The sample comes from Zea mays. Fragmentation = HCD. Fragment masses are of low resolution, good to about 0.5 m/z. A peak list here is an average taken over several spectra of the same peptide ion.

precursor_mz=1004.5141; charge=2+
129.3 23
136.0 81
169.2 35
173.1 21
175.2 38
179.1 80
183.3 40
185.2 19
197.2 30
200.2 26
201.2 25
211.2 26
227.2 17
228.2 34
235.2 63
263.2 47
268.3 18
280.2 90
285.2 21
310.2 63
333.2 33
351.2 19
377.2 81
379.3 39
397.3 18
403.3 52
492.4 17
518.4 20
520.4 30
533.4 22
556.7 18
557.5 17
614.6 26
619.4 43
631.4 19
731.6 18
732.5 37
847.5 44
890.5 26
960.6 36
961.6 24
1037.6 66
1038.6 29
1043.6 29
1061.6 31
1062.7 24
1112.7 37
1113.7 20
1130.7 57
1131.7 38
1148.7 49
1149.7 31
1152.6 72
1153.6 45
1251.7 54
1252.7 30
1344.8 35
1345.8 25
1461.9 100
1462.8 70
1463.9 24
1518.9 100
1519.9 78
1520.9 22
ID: YVNLGPIVDFC(+57.02)VIDLDR (prob. 0.99)
PTMs: carbamidomethylation on C11; Calculated mass: 2007.0135 Da; Explained intensity: 40%; Bond coverage: 12 of 16; Stretches of unproven order: Y1-V2, P6-I7, C11-V12, L15-D16
Peak assignments: 175.2 -> y1, 403.3 -> y3, 518.4 -> y4, 631.4 -> y5, 890.5 -> y7, 1037.6 -> y8, 1152.6 -> y9, 1251.7 -> y10, 1461.9 -> y12, 731.6 -> y12^2, 1518.9 -> y13, 263.2 -> b2, 377.2 -> b3, 235.2 -> a2, 1038.6 -> y8 13C, 1153.6 -> y9 13C, 1252.7 -> y10 13C, 1462.8 -> y12 13C, 1519.9 -> y13 13C